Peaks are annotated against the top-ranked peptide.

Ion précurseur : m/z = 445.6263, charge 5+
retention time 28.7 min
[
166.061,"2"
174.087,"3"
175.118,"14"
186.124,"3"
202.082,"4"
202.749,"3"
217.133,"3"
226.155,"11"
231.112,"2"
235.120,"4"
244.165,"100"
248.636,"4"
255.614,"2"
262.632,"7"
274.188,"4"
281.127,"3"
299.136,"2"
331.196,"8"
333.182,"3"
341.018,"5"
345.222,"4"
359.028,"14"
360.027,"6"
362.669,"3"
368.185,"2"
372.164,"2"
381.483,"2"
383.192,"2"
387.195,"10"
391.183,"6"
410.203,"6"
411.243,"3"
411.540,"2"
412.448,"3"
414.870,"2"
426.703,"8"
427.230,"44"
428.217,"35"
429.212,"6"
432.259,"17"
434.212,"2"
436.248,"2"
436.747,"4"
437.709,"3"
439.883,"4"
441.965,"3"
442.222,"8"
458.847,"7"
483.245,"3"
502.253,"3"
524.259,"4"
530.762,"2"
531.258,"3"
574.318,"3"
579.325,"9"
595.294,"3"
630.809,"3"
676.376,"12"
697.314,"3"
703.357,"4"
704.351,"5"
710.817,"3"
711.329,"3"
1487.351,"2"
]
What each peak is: 175.12: y1 +R, 274.19: y2 +V, 345.22: y3 +A, 432.26: y4 +S, 579.33: y5 +F, 676.38: y6 +P, 387.20: b3 +RTE, 524.26: b4 +H, 262.63: b4^2, 595.29: b5 +A, 391.18: b6^2 +E[Carbamidomethyl], 426.70: b7^2 +A, 483.25: b8^2 +I, 368.19: b9^3 +H, 630.81: b11^2 +SA, 710.82: b12^2 +C[Carbamidomethyl], 442.22: precursor-NH3^5
Peptide call: RTEHAE[Carbamidomethyl]AIHSAC[Carbamidomethyl]KPFSAVR
Confidence in the match: likely
Precursor neutral mass: 2223.095 Da

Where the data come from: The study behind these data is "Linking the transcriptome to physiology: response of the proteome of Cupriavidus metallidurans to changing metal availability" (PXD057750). This sample is of Cupriavidus metallidurans CH34 origin. The sample: medium: Tris-buffered mineral salt medium with sodium gluconate. Digestion enzyme: trypsin. Acquisition: HCD on Orbitrap Exploris 480.